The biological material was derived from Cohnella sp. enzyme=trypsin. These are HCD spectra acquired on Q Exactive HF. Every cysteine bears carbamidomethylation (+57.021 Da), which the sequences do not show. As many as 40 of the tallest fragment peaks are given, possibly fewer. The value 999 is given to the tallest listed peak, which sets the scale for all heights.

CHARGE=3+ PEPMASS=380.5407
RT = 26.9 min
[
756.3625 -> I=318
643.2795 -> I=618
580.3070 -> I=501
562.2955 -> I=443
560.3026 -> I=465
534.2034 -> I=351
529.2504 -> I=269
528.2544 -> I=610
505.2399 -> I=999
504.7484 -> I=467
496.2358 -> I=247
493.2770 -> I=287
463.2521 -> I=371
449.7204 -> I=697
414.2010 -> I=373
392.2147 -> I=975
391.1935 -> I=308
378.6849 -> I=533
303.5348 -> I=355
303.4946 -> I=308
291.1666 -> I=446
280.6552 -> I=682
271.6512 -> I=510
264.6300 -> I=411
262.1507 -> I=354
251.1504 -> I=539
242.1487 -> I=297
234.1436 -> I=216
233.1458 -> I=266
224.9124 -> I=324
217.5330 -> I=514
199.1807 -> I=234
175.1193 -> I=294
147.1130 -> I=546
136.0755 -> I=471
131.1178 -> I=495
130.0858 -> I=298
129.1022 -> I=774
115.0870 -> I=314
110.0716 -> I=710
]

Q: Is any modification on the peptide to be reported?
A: No modifications to list.

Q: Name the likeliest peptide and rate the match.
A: LHELSPATGSK
Confidence in the match: confident, 99%

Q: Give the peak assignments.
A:
- y1, 147.1130
- y2, 234.1436
- y3, 291.1666
- y4, 392.2147
- y5, 463.2521
- y6, 560.3026
- y6^2, 280.6552
- b2, 251.1504
- b4, 493.2770
- b5, 580.3070
- y1-18, 129.1022
- y1-17, 130.0858
- y6-18^2, 271.6512
- b5-18, 562.2955
- int. PATGS, 414.2010
- immonium H, 110.0716

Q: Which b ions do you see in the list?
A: b2, b4 and b5.

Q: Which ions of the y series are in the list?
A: y1, y2, y3, y4, y5 and y6.

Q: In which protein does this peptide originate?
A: Large ribosomal subunit protein uL15 (rplO, A0ABT6T9G5, Cohnella hashimotonis), residues 3 to 13.